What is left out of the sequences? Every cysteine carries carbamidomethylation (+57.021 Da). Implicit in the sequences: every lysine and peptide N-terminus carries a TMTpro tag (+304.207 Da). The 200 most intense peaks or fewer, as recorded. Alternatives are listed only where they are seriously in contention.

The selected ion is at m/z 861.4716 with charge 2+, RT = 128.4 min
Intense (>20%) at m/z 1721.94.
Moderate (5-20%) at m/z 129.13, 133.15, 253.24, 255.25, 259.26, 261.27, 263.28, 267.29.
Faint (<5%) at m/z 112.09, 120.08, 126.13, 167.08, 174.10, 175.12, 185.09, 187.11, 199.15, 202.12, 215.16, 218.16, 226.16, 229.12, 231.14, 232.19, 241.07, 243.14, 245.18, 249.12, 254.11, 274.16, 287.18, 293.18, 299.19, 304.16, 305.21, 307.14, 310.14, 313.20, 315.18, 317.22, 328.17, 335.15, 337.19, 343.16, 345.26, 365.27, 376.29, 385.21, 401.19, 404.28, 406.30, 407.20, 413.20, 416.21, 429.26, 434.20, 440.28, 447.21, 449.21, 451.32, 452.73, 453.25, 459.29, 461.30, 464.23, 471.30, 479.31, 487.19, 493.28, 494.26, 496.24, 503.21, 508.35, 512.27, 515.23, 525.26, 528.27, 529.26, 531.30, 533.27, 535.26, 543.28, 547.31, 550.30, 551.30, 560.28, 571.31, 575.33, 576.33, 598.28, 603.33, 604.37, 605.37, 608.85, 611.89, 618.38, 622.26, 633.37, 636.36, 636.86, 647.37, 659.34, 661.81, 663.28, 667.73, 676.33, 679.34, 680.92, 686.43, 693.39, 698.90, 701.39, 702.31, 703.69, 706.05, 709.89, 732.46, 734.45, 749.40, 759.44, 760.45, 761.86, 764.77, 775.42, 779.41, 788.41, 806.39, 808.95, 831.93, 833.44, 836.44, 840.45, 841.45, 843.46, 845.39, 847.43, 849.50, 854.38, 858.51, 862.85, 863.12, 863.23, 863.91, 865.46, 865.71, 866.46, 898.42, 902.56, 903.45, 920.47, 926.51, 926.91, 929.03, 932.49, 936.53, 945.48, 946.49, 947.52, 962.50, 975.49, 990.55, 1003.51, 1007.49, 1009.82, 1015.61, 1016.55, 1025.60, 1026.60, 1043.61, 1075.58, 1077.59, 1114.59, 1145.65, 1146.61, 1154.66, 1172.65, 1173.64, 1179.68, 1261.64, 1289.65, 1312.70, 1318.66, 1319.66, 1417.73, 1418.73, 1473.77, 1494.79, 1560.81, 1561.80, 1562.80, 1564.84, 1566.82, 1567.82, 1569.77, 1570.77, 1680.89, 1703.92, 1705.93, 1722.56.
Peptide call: VGDAIPSVEVFER
P(correct): 0.90
Lower-ranked matches: none found
Mods: only the fixed ones; Chemical formula: C71[13C]7H125N17[15N]2O24; Theoretical neutral mass: 1720.9320 Da; Backbone bonds with an ion: 9 of 12; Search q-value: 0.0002; Organism: Cricetulus griseus; Neutral mass: 1720.929 Da; Order not fixed by the main ion series: P6-V8, V10-F11
Peak annotations: 112.09 [R-NH3 immonium] | 120.08 [F immonium] | 126.13 [tag reporter] | 129.13 [tag reporter] | 133.15 [tag reporter] | 175.12 [y(1)] | 304.16 [y(2)] | 305.21 [whole tag] | 376.29 [a(1)] | 404.28 [b(1)] | 434.20 [y(3)-NH3] | 461.30 [b(2)] | 533.27 [y(4)-NH3] | 550.30 [y(4)] | 551.30 [y(4) M+1] | 576.33 [b(3)] | 647.37 [b(4)] | 679.34 [y(5)] | 732.46 [a(5)] | 760.45 [b(5)] | 847.43 [y(7)-H2O] | 962.50 [y(8)] | 1015.61 [a(8)] | 1025.60 [b(8)-H2O] | 1026.60 [b(8)-H2O M+1] | 1043.61 [b(8)] | 1075.58 [y(9)] | 1146.61 [y(10)] | 1172.65 [b(9)] | 1261.64 [y(11)] | 1318.66 [y(12)] | 1319.66 [y(12) M+1] | 1721.94 [prec]

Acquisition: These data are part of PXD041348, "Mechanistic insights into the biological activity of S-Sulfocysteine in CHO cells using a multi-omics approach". The sample derives from Cricetulus griseus. Sample details: run type: fraction series; strain: CHO-K1 GS; material: cells; extract: tryptic peptides, high pH reversed-phase fraction; fraction: fraction 2. Digestion protease: trypsin. Recorded on timsTOF Pro.